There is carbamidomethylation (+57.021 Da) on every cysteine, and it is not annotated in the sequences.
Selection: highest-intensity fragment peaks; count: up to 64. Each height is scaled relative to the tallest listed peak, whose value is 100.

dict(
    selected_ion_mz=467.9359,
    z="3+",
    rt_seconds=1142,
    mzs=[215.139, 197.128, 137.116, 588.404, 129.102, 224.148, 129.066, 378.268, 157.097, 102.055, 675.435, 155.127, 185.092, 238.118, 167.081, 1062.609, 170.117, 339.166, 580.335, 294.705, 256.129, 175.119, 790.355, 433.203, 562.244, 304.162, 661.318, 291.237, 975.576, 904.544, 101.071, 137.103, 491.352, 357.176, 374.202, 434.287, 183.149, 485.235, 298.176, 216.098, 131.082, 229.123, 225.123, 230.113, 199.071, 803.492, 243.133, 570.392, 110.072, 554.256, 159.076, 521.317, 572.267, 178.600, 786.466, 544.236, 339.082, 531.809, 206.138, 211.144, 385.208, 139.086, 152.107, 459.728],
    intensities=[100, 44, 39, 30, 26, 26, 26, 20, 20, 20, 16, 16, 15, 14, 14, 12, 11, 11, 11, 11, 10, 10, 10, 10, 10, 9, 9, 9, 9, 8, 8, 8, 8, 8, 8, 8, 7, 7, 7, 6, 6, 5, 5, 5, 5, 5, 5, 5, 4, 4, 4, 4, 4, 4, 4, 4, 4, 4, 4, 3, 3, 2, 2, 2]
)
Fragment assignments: 101.071 -> Q immonium, 102.055 -> a1, 137.116 -> y1-18, 155.127 -> y1, 215.139 -> a2, 225.123 -> b2-18, 238.118 -> internal-PSA-18, 243.133 -> b2, 256.129 -> internal-PSA, 291.237 -> y2, 294.705 -> y5(2+), 298.176 -> internal-IPS, 357.176 -> internal-PSAT, 378.268 -> y3, 385.208 -> internal-SPIS, 434.287 -> internal-PISK[+8.0142], 485.235 -> internal-PSATQ, 491.352 -> y4, 531.809 -> y10(2+), 570.392 -> y5-18, 572.267 -> internal-PSATQS, 580.335 -> y11(2+), 588.404 -> y5, 675.435 -> y6, 786.466 -> y7-17, 803.492 -> y7, 904.544 -> y8, 975.576 -> y9, 1062.609 -> y10
Peptide call: EIPSATQSPISK[+8.0142]K[+8.0142] [very high, 99%]
Elemental formula: C48[13C]12H104N12[15N]4O21
Precursor mass error: +0.9 ppm
Matched intensity: 54%
Bond coverage: 11 of 12
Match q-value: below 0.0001
Neutral mass: 1400.786 Da
Order taken from the database: E1-I2

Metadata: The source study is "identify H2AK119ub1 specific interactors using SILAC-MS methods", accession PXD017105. Sample from Homo sapiens. The sample: strain: HEK293T; material: nuclear extract pull-down; extract: mononucleosome pull-down, in-gel digest; bait: H2AK119ub1 mononucleosome and unmodified H2A mononucleosome mixed. Proteolysis was carried out with trypsin. The fragmentation method was HCD, and the measurements were made on Q Exactive.